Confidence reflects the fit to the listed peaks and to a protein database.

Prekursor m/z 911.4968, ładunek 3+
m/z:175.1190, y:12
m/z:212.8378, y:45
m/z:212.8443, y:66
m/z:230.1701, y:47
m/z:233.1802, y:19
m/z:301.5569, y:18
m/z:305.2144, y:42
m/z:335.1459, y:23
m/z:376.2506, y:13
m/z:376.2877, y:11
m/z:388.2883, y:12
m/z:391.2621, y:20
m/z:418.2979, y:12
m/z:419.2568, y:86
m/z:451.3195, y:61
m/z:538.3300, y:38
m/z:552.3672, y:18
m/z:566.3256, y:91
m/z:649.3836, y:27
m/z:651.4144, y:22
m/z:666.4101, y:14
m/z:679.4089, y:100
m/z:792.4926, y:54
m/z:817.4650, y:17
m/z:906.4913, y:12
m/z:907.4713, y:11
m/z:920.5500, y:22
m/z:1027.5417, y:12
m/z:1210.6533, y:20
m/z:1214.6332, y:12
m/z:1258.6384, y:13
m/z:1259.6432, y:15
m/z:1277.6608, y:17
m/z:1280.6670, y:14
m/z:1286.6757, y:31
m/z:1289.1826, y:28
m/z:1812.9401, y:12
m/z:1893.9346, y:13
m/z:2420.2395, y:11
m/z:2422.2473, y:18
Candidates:
  [+304.2071]-NFLLQGSSTNRPTASTSNTK[+304.2071] (prob. 0.90)
Modifications: a TMTpro tag on the N-terminus and a TMTpro tag on K20 | Theoretical neutral mass: 2731.4750 Da | Bond coverage: 9 of 19 | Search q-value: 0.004 | Precursor neutral mass: 2731.469 Da
What each peak is:
ion	m/z
y1	451.3195
y2	552.3672
y3	666.4101
y9	1210.6533
y15	1812.9401
y17²⁺	1027.5417
b1	419.2568
b2	566.3256
b3	679.4089
b4	792.4926
b5	920.5500
y3-NH3	649.3836
a1	391.2621
a2	538.3300
a3	651.4144
cleaved tag	305.2144

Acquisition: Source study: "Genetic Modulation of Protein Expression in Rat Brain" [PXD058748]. The sample was obtained from Rattus norvegicus. Peptides were produced with trypsin as the protease. The fragmentation method was HCD, and the measurements were made on Orbitrap Fusion.